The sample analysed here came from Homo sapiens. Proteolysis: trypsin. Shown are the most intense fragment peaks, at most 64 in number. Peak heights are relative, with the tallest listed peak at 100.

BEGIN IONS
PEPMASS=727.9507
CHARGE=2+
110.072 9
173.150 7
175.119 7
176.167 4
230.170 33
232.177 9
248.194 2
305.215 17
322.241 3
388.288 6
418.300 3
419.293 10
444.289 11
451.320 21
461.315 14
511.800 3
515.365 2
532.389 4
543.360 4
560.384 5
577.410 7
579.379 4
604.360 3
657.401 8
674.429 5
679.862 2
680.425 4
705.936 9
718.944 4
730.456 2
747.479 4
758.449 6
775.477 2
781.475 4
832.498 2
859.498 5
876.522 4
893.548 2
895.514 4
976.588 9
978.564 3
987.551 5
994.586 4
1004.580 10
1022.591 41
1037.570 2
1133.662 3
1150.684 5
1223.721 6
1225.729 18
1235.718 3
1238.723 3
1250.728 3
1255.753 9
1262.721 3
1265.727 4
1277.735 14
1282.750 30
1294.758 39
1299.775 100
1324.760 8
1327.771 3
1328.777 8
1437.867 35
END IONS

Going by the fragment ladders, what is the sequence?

With m/z 727.9507 and charge 2+, the precursor has a neutral mass of 1453.887 Da.

y series, reading in from the C-terminus, initial value water plus a proton (19.018):
y1 451.320: +432.302 = K(+304.21)
y2 579.379: +128.059 = Q
y3 680.425: +101.046 = T
y4 781.475: +101.050 = T
y5 895.514: +114.039 = N
y6 994.586: +99.072 = V
Beyond the last y ion, up to the whole peptide (MH+): 460.31 = R with the terminal +304.21

b ladder, starting at 1.007 for a proton, read from the N-terminus:
b1 461.315: +460.308 = R with the terminal +304.21
b2 560.384: +99.069 = V
b3 674.429: +114.045 = N
b4 775.477: +101.048 = T
b5 876.522: +101.045 = T
b6 1004.580: +128.058 = Q
The gap from the last b ion to the whole peptide (MH+, less water) is 432.30, which corresponds to K(+304.21)

[TMTpro]-RVNTTQK[TMTpro], calculated mass 1453.886 Da, is the peptide that was matched.

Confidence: 99%
Peaks accounted for:
y1	451.320
tag ion	305.215
b1	461.315
b6	1004.580
a6	976.588
b3-NH3	657.401
b4-NH3	758.449
b3	674.429
b5-NH3	859.498
b2	560.384
b6-NH3	987.551
a2	532.389
y6	994.586
y4	781.475
y5	895.514
y3	680.425
a4	747.479
precursor-H2O^2+	718.944
b5	876.522
b2-NH3	543.360
y2	579.379
b4	775.477